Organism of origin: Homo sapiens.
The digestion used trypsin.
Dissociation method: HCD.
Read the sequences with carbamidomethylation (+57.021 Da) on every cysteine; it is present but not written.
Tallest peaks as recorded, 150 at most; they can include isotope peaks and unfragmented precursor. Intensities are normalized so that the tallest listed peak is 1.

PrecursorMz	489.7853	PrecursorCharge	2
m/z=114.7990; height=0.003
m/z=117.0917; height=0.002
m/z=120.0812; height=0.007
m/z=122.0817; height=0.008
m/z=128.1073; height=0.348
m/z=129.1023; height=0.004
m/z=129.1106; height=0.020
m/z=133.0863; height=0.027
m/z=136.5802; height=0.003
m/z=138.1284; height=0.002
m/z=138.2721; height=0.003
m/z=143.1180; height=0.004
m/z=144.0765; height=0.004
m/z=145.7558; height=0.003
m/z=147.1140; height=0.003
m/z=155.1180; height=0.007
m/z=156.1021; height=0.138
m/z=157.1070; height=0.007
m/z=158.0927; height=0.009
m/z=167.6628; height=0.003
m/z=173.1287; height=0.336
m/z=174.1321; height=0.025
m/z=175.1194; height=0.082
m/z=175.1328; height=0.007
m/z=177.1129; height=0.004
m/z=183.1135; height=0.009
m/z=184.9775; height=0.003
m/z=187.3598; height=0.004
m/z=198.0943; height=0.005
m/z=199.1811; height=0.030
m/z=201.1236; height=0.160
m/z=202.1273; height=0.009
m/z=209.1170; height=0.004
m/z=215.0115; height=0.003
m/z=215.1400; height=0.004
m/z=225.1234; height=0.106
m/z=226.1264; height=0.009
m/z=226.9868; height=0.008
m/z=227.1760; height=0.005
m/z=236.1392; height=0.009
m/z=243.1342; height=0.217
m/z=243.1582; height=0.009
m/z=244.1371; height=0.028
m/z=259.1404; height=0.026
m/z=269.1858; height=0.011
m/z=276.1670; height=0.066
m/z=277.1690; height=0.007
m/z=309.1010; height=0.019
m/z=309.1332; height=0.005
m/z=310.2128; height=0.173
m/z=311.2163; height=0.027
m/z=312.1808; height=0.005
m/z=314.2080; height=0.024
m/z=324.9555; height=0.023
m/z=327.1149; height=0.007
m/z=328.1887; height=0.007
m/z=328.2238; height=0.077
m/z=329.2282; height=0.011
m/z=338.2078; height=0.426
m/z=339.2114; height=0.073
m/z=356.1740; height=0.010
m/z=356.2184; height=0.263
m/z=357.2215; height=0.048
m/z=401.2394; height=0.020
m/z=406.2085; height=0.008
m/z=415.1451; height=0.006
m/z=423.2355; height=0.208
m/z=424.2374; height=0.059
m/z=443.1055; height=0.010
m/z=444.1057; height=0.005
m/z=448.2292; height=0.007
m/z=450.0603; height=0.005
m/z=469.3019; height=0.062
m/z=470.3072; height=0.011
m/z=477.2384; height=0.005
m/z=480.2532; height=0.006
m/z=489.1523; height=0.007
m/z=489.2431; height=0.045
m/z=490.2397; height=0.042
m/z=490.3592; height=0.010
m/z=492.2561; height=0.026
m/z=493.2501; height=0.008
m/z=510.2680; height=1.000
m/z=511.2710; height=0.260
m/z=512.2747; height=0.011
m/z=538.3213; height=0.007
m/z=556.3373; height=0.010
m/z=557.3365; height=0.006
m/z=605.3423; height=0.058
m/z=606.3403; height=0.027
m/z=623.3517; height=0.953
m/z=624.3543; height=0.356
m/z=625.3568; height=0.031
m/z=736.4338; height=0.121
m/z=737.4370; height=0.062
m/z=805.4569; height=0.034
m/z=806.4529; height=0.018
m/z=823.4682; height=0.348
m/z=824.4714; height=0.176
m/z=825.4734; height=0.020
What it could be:
#1 (ac)-ISLLSFTR | 99%
Modifications: acetylation on the N-terminus
Precursor error: +1.5 ppm
Matched intensity: 92%
Measured neutral mass: 977.556 Da
Fragment ions:
y1 +R	175.1194
y2 +T	276.1670
y3 +F	423.2355
y4 +S	510.2680
y5 +L	623.3517
y5^2	312.1808
y6 +L	736.4338
y7 +S	823.4682
b1 +(ac)-I	156.1021
b2 +S	243.1342
b3 +L	356.2184
b4 +L	469.3019
b5 +S	556.3373
y1-H2O	157.1070
y1-NH3	158.0927
y2-NH3	259.1404
y3-NH3	406.2085
y4-H2O	492.2561
y5-H2O	605.3423
y7-H2O	805.4569
b2-H2O	225.1234
b3-H2O	338.2078
b5-H2O	538.3213
a1	128.1073
a2	215.1400
a3	328.2238
int. SL-CO	173.1287
int. SL-H2O	183.1135
int. LL-CO	199.1811
int. SL	201.1236
int. LL	227.1760
int. SLL	314.2080
int. SLLS	401.2394
immonium F	120.0812
a1 13C	129.1106
int. SL-CO 13C	174.1321
int. SL 13C	202.1273
b2-H2O 13C	226.1264
b2 13C	244.1371
y2 13C	277.1690
a3 13C	329.2282
b3-H2O 13C	339.2114
b3 13C	357.2215
y3 13C	424.2374
b4 13C	470.3072
y4 13C	511.2710
y4 13C2	512.2747
b5 13C	557.3365
y5-H2O 13C	606.3403
y5 13C	624.3543
y5 13C2	625.3568
y6 13C	737.4370
y7-H2O 13C	806.4529
y7 13C	824.4714
y7 13C2	825.4734